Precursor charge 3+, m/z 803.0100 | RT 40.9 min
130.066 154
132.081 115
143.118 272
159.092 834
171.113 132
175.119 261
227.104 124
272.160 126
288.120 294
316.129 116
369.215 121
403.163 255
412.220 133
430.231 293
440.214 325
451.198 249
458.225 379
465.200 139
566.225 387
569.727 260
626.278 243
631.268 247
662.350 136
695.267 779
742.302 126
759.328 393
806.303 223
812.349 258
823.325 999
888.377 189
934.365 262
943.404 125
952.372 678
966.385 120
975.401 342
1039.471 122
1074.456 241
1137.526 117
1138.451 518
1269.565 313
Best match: GLTGEPEGLNDGEWEQEDM[Oxidation]ER - almost certain
PTMs: oxidation on M19 | Theoretical neutral mass: 2405.9918 Da | Precursor mass error: +6.8 ppm | Explained intensity: 85% | Cleavages seen: 10 of 20 | Precursor neutral mass: 2406.008 Da | Residues whose order the peaks leave open: G1-L2, G4-E5, P6-E13, M19-E20
Labelled peaks: 143.12 -> a2, 159.09 -> immonium W, 171.11 -> b2, 175.12 -> y1, 227.10 -> internal-EP, 272.16 -> b3, 288.12 -> internal-TGE, 316.13 -> internal-EW, 403.16 -> y6-18^2, 430.23 -> a5, 440.21 -> b5-18, 451.20 -> y3, 458.23 -> b5, 566.23 -> y4, 569.73 -> y8^2, 626.28 -> internal-PEGLND, 631.27 -> y5-64, 695.27 -> y5, 759.33 -> y6-64, 806.30 -> y6-17, 823.33 -> y6, 934.37 -> y7-18, 952.37 -> y7, 966.39 -> y16-18^2, 975.40 -> y16^2, 1074.46 -> y8-64, 1138.45 -> y8, 1269.57 -> b13

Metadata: Organism of origin: Homo sapiens. The technique used to fragment the peptides was HCD.